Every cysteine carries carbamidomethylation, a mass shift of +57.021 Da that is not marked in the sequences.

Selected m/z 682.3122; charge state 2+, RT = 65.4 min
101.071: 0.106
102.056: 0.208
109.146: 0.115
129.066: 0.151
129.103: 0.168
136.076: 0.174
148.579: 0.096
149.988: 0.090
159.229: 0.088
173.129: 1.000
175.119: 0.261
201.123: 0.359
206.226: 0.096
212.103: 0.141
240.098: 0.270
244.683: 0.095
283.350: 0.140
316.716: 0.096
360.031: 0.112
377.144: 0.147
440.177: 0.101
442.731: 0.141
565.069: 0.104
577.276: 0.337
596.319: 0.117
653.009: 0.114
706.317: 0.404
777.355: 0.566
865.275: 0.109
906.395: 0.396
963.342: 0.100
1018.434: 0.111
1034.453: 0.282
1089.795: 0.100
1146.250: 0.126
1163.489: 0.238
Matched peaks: 175.12: y1 +R | 577.28: y4 +CLE | 706.32: y5 +E | 777.36: y6 +A | 906.40: y7 +E | 1034.45: y8 +Q | 1163.49: y9 +E | 201.12: b2 +SL | 173.13: a2 | 101.07: immonium Q | 102.06: immonium E
Putative peptide: SLEQEAECLER 99%
Mods: only the fixed ones | Elemental formula: C54H90N16O23S | Precursor error: +1.0 ppm | Intensity explained: 57% | Cleavages seen: 7 of 10 | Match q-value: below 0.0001 | Species: Dicentrarchus labrax | Neutral mass: 1362.610 Da | Residues the ladder does not order: S1-L2, C8-E10

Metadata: The sample was taken from Dicentrarchus labrax. Sample conditions: material: liver; time: 85 days of feeding. Peptides were generated by digestion with trypsin. For these measurements the instrument was Q Exactive.